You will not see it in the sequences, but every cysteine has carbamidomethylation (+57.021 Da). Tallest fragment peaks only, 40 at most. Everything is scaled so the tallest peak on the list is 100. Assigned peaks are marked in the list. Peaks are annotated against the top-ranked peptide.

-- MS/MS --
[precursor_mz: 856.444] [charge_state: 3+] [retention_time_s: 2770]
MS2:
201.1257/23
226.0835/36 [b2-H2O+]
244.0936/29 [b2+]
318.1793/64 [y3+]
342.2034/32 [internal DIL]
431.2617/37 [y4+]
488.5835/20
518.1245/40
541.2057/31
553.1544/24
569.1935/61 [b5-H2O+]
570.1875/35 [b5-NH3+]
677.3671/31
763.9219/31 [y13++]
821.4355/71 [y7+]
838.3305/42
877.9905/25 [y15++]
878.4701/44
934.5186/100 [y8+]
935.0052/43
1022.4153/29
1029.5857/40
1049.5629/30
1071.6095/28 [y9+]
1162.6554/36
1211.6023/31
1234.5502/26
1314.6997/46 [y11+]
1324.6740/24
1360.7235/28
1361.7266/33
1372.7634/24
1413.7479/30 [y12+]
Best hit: ENNNDILLDIVNEHIYNLIGNK
ID confidence: high, 90%
Chemical formula: C112H179N31O38
Theoretical neutral mass: 2566.3027 Da
Intensity explained: 51%
Bond coverage: 10 of 21
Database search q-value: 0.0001

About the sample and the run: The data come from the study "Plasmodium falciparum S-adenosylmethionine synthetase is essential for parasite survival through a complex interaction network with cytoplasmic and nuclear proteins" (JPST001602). Experimental condition: organism: Plasmodium falciparum; strain: NF54; extract: streptavidin pull-down of biotinylated proteins; method: nanoLC-MS/MS Orbitrap Exploris 480 DDA positive mode. The protease here was trypsin. Note that fragmentation was by HCD.